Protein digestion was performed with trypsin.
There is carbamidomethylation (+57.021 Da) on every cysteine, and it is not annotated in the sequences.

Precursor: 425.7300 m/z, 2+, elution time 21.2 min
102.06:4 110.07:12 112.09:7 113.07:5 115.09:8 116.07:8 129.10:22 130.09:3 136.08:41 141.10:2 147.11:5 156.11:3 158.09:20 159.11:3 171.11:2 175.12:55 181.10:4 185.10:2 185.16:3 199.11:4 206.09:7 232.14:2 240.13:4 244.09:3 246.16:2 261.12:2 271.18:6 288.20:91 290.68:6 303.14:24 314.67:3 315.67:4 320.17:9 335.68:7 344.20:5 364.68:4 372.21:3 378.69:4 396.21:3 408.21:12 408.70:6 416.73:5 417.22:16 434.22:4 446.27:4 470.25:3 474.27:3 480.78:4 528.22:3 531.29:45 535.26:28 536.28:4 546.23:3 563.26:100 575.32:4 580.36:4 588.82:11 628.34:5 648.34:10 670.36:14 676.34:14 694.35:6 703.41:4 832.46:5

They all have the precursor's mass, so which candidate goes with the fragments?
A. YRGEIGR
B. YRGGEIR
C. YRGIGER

B, peptide YRGGEIR.

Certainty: 99%
Assigned peaks:
y1	175.12
y2	288.20
y4	474.27
y5	531.29
y6^2	344.20
b2	320.17
b4	434.22
b5	563.26
b6	676.34
y1-NH3	158.09
y2-NH3	271.18
y6-NH3	670.36
y6-NH3^2	335.68
b2-NH3	303.14
b5-NH3	546.23
a5	535.26
a6	648.34
p-H2O^2	416.73
p-NH3^2	417.22
internal GGE	244.09
immonium E	102.06
immonium R-NH3	112.09
immonium Y	136.08